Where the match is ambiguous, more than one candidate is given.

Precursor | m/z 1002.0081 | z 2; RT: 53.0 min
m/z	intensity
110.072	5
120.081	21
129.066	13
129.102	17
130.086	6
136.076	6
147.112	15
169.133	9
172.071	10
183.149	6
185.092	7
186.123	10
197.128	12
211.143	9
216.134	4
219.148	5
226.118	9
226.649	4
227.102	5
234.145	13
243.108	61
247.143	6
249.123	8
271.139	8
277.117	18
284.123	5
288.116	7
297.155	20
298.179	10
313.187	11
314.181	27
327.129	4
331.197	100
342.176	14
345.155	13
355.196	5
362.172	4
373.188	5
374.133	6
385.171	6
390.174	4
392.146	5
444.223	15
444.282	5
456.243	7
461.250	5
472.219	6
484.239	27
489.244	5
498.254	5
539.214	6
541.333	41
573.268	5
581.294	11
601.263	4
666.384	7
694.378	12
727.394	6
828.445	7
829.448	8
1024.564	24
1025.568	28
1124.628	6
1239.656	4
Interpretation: AGNVFEFDVPVTGEPLPSK, probability 99%
Share of listed intensity explained: 80%
Bonds covered: 12 of 18
Protein match: Bent, isoform F (bt, D1YSG0)
Protein's organism: Drosophila melanogaster
Peak labels:
mz,ion
331.197,y3
243.108,b3
541.333,y5
1025.568,y10 isotope
314.181,a4
484.239,internal PVTGE
1024.564,y10
120.081,imm(F)
277.117,internal FE
129.102,y1-H2O
147.112,y1
342.176,b4
234.145,y2
129.066,b2
197.128,internal VP
581.294,internal PVTGEP
313.187,y3-H2O
172.071,internal GN
169.133,internal VP-CO
211.143,internal PL
271.139,internal GNV
829.448,y8 isotope
249.123,internal FE-CO
828.445,y8
288.116,internal TGE
185.092,internal PS
183.149,internal PL-CO
727.394,y7
385.171,internal TGEP
472.219,b5-NH3
247.143,internal VF
374.133,internal EFD-H2O
130.086,y1-NH3
539.214,internal FEFD
355.196,internal PVTG
489.244,b5
284.123,internal GEP
219.148,internal VF-CO
227.102,internal EP
461.250,a5
392.146,internal EFD
444.282,y4
362.172,internal FDV
601.263,b6-NH3
216.134,y2-H2O

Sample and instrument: Species sampled: Drosophila melanogaster. Experimental condition: extract: affinity pull-down. The digestion used trypsin. Instrument and fragmentation method: Q Exactive, HCD.